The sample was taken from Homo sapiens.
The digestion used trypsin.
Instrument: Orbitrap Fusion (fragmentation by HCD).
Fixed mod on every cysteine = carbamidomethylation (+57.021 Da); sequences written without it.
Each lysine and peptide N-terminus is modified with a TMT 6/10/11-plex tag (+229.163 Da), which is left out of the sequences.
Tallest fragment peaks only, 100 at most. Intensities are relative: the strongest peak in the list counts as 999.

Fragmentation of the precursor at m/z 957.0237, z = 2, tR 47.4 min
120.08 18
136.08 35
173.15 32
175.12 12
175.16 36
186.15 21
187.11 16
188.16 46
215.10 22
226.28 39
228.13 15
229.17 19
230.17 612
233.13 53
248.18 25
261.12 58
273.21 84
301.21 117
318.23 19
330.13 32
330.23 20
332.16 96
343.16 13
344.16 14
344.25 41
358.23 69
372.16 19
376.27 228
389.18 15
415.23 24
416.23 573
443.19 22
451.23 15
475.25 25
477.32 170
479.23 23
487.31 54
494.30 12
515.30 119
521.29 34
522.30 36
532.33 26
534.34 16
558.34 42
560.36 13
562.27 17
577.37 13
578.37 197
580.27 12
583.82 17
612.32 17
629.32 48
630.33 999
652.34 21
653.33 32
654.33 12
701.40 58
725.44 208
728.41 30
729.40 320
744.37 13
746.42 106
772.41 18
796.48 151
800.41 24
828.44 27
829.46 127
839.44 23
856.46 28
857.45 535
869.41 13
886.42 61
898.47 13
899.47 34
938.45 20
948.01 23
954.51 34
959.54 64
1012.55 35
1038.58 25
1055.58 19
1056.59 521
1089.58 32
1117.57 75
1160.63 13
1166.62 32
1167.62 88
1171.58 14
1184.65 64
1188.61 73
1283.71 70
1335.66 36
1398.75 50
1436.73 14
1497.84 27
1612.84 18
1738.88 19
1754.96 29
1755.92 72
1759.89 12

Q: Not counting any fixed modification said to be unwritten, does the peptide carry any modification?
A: Negative.

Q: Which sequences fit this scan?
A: ADVDVQPYAFTTK
ID confidence: 99%
Not ruled out: none found

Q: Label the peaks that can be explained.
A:
* 120.08 = imm F
* 136.08 = imm Y
* 187.11 = internal DV-CO
* 215.10 = internal DV
* 228.13 = internal VQ
* 230.17 = whole tag
* 233.13 = internal PY-CO
* 261.12 = internal PY
* 273.21 = a1
* 301.21 = b1
* 330.13 = internal DVD
* 332.16 = internal PYA
* 376.27 = y1
* 389.18 = internal QPY
* 416.23 = b2
* 477.32 = y2
* 479.23 = internal PYAF
* 487.31 = a3
* 515.30 = b3
* 560.36 = y3-H2O
* 578.37 = y3
* 580.27 = internal PYAFT
* 583.82 = y8-H2O 2+
* 612.32 = b4-H2O
* 630.33 = b4
* 701.40 = a5
* 725.44 = y4
* 729.40 = b5
* 796.48 = y5
* 829.46 = a6
* 839.44 = b6-H2O
* 857.45 = b6
* 948.01 = precursor-H2O 2+
* 954.51 = b7
* 959.54 = y6
* 1038.58 = y7-H2O
* 1056.59 = y7
* 1089.58 = a8
* 1117.57 = b8
* 1167.62 = y8-NH3
* 1171.58 = b9-NH3
* 1184.65 = y8
* 1188.61 = b9
* 1283.71 = y9
* 1398.75 = y10
* 1436.73 = b11
* 1612.84 = y12